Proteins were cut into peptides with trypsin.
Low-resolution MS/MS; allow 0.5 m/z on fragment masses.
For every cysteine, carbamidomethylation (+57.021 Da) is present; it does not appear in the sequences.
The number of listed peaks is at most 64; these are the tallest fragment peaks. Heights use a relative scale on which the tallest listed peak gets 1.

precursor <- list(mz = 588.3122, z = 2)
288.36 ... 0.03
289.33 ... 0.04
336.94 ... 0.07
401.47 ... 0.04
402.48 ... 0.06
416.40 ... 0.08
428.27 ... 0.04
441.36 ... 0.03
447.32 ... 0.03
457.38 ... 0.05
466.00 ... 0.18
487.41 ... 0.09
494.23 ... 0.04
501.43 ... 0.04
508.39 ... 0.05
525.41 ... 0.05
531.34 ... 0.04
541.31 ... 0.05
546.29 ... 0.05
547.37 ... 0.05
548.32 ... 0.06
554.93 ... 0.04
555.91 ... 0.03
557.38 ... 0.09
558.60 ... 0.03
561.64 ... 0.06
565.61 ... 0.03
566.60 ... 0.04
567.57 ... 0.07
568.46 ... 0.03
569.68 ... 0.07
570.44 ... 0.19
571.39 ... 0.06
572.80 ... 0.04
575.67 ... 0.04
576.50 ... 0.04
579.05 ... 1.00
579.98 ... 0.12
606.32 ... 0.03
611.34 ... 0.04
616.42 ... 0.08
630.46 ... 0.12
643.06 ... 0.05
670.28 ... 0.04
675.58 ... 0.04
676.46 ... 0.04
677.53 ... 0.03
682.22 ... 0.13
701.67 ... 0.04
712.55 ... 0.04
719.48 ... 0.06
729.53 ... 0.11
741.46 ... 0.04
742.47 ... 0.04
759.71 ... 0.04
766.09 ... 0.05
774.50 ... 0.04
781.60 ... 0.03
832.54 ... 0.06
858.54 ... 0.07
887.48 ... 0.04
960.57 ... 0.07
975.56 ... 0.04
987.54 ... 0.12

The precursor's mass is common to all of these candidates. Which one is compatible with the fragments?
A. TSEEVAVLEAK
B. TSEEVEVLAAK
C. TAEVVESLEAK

Answer: B

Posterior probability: 99%
Fragment annotation:
mz,ion
579.05,prec-H2O++
987.54,y9
630.46,y6
729.53,y7
858.54,y8
402.48,y4
546.29,b5
887.48,b8
774.50,b7
501.43,y5
289.33,y3
447.32,b4